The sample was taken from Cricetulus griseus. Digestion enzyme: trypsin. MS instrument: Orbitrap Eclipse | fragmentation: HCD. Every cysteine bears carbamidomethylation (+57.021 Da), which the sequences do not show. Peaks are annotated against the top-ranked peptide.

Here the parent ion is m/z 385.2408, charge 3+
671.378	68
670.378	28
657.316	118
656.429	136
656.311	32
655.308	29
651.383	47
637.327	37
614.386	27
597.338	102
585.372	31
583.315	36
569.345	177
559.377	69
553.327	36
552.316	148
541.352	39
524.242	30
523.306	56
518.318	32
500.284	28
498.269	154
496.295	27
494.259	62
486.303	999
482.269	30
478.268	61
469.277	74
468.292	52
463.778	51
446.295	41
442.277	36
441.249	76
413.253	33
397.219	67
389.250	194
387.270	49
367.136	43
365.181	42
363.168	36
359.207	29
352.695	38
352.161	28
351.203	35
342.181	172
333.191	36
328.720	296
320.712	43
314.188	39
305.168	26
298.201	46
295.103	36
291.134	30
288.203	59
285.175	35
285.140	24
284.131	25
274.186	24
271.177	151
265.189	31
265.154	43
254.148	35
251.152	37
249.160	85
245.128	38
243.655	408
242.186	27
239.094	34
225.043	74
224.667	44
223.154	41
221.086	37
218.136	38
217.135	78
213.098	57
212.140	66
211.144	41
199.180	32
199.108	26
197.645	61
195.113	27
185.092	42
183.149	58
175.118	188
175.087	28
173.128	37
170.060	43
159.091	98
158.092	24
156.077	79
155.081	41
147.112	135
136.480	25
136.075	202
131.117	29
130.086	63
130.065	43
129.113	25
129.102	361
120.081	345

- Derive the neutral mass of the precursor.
  1152.701 Da, i.e. (m/z − 1.00728) × 3.

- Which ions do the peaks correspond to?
  486.303 y4, 243.655 y4++, 120.081 Imm-F, 389.250 y3, 175.118 y1, 569.345 b5, 342.181 PPF internal, 271.177 y2-NH3, 552.316 b5-NH3, 441.249 PPFV internal, 469.277 y4-NH3, 288.203 y2, 468.292 y4-H2O, 463.778 y8++, 651.383 b6-NH3, 211.144 b2-NH3, 541.352 a5, 285.175 b5++, 585.372 y5, 129.113 Imm-R, 158.092 y1-NH3

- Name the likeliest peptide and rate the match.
  VKPPFVPTIR
Conf.: 98%

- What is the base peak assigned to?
  The peak at m/z 486.303 is the ion y4, which here means the last 4 residues (PTIR), charge 1+.

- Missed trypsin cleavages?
  No.

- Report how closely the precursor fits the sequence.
  From the calculated m/z, 385.2412, an error of -1.2 ppm follows.

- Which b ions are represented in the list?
  b5.